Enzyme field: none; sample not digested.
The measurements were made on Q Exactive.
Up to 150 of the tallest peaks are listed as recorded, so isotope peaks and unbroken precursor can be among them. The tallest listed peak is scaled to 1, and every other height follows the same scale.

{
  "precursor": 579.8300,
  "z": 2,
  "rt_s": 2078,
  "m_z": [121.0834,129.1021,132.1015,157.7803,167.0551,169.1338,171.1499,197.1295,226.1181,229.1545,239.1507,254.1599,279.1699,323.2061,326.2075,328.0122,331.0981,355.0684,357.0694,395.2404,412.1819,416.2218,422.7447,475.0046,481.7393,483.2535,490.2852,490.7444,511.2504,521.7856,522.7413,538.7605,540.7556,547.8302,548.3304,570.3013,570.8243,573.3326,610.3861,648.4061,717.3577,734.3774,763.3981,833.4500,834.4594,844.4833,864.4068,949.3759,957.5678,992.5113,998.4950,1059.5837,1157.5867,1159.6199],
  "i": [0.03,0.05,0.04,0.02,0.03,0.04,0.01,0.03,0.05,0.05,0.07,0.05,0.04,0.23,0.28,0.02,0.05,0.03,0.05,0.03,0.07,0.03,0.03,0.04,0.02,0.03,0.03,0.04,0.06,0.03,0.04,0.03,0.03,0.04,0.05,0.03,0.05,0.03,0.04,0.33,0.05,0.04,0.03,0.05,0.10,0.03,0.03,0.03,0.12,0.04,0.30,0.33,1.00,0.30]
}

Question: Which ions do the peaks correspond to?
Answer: y1 132.1015; y2 229.1545; y3 326.2075; y6 648.4061; y10 1059.5837; b2 197.1295; b5 511.2504; b8 833.4500; y10-NH3 2+ 521.7856; a2 169.1338; a5 483.2535; precursor-H2O 2+ 570.8243; int. PPK 323.2061; int. PQGE 412.1819

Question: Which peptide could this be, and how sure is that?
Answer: VPQGEPPKPPL - firm, 99%

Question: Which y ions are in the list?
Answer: y1, y2, y3, y6 and y10.

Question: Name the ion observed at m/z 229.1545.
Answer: The peak at m/z 229.1545 comes from y2, that is, the last 2 residues (PL), charge 1+.

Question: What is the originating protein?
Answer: Interferon alpha-inducible protein 27-like protein 2 (IFI27L2, Q9H2X8), residues 113 to 123.

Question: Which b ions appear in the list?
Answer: b2, b5 and b8.